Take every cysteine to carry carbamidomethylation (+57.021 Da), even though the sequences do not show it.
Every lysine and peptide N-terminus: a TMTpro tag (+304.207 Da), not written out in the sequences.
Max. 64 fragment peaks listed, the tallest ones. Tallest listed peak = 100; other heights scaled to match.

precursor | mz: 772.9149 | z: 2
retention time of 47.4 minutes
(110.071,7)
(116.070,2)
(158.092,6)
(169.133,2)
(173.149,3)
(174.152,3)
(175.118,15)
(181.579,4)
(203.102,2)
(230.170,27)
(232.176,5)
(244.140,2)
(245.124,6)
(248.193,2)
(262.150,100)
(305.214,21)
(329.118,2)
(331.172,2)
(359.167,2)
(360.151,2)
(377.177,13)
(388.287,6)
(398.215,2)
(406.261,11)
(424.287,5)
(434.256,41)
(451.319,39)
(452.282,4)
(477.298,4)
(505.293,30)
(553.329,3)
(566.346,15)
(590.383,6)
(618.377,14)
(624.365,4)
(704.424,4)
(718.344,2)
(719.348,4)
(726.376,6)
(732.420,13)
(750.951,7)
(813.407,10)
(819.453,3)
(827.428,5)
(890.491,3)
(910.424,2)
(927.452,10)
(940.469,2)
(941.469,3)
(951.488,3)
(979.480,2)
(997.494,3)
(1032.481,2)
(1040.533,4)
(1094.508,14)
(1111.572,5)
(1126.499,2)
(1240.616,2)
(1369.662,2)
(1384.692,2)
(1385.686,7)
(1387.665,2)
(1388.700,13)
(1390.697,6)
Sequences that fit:
- EALNSCN[Deamidated]K (prob. 0.99)
PTMs: deamidation on N7
Theoretical neutral mass: 1543.8161 Da
Cleavages seen: 7 of 7
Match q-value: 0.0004
Precursor neutral mass: 1543.815 Da
Fragment ions: b_1 (434.256); y_1 (451.319); b_2 (505.293); whole tag (305.214); y_2 (566.346); b_7 (1094.508); b_3 (618.377); b_4 (732.420); a_1 (406.261); y_5 (927.452); y_4 (813.407); a_3 (590.383); y_3 (726.376); y_7 (1111.572); a_4 (704.424); y_6 (1040.533); a_2 (477.298); b_5 (819.453); a_6 (951.488); b_6 (979.480); y_5-NH3 (910.424)

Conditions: This one is from Mus musculus. The sample: material: chondrocytes; extract: total protein (unenriched); fraction: 10. The digest was prepared with trypsin. Recorded on Orbitrap Fusion Lumos.